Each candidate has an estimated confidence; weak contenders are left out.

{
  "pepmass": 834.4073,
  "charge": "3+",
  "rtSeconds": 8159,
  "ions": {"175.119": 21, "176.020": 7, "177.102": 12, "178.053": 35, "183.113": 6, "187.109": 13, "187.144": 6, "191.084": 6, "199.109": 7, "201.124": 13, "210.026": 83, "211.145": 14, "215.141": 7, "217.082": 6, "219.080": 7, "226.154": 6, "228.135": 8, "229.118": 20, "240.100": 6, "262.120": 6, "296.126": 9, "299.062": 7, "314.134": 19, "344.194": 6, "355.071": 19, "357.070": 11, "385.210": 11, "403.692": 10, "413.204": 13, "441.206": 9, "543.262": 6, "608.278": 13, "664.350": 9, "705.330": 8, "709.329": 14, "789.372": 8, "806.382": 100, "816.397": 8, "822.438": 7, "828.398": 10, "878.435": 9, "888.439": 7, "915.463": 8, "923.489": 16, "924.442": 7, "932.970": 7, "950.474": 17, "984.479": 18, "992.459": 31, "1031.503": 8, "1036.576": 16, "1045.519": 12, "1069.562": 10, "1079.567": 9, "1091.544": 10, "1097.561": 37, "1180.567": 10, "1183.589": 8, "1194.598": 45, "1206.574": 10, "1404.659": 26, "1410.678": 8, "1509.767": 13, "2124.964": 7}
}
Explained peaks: 175.119: y1 +R | 608.278: y6 | 709.329: y7 +T | 806.382: y8 +P | 403.692: y8^2 | 992.459: y9 +W | 1091.544: y10 +V | 1206.574: y11 +D | 1404.659: y13 +PT | 441.206: b4 | 984.479: b9 | 1097.561: b10 +L | 1194.598: b11 +P | 1410.678: b13 +TD | 1509.767: b14 +V | 296.126: y6-17^2 | 1079.567: b10-18 | 1069.562: a10 | 828.398: precursor-18^3 | 199.109: int TP | 211.145: int LP | 217.082: int TD | 262.120: int GGF | 314.134: int PTD | 413.204: int PTDV
Candidate: TTHTPEFLGLPTDVWPTGGGFDR [very high, 99%]
PTMs: none; Chemical formula: C114H165N29O35; Calculated mass: 2500.2023 Da; Mass error: -0.9 ppm; Share of listed intensity explained: 50%; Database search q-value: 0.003; From protein: Subtilisin-like protease SBT2.5 (SBT2.5, O64481); Protein's organism: Arabidopsis thaliana; Precursor neutral mass: 2500.200 Da; Cleavage: one end was not made by the enzyme; Residues the ladder does not order: T1-T4, P5-G9, G18-D22

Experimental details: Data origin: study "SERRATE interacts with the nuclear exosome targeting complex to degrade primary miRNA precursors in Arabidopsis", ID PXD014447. This one is from Arabidopsis thaliana. Enzymatic digestion was performed using trypsin. Source instrument: Q Exactive.